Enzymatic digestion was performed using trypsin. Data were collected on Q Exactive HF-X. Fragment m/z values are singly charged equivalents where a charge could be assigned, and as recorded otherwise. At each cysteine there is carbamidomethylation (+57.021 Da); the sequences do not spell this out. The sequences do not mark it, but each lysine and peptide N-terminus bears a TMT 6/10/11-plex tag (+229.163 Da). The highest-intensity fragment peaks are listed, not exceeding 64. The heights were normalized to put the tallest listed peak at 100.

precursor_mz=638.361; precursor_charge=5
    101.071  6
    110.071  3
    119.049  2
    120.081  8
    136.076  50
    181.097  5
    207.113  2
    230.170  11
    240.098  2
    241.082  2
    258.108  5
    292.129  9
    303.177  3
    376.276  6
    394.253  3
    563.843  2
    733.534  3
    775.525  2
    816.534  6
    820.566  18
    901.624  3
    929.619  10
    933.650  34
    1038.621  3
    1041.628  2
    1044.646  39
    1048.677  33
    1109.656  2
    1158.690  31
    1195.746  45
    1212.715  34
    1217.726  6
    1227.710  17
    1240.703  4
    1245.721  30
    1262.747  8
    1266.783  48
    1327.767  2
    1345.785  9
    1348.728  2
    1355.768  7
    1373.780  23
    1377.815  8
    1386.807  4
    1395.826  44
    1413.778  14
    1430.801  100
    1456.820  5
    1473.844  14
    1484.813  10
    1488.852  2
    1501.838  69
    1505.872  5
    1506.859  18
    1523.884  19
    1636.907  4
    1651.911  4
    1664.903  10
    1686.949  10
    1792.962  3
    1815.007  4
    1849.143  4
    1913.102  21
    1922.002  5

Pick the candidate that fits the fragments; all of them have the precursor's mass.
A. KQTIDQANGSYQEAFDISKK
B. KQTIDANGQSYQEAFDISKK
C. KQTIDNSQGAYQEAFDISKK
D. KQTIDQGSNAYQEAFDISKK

Best fit: C
A count of matched b and y ions gives 17 for A, 17 for B, 22 for C and 18 for D.

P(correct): 99%
Peak assignments:
101.071 → imm(Q)
120.081 → imm(F)
136.076 → imm(Y)
230.170 → intact tag
240.098 → int. QE-H2O
258.108 → int. QE
292.129 → int. YQ
376.276 → y1+
733.534 → y2+
816.534 → b3+
820.566 → y3+
901.624 → a4+
929.619 → b4+
933.650 → y4+
1044.646 → b5+
1048.677 → y5+
1158.690 → b6+
1195.746 → y6+
1217.726 → a7+
1227.710 → b7-H2O+
1245.721 → b7+
1266.783 → y7+
1345.785 → a8+
1355.768 → b8-H2O+
1373.780 → b8+
1377.815 → y8-H2O+
1395.826 → y8+
1413.778 → b9-NH3+
1430.801 → b9+
1473.844 → a10+
1484.813 → b10-NH3+
1501.838 → b10+
1505.872 → y9-H2O+
1506.859 → y9-NH3+
1523.884 → y9+
1636.907 → a11+
1664.903 → b11+
1686.949 → y10+
1792.962 → b12+
1815.007 → y12+
1922.002 → b13+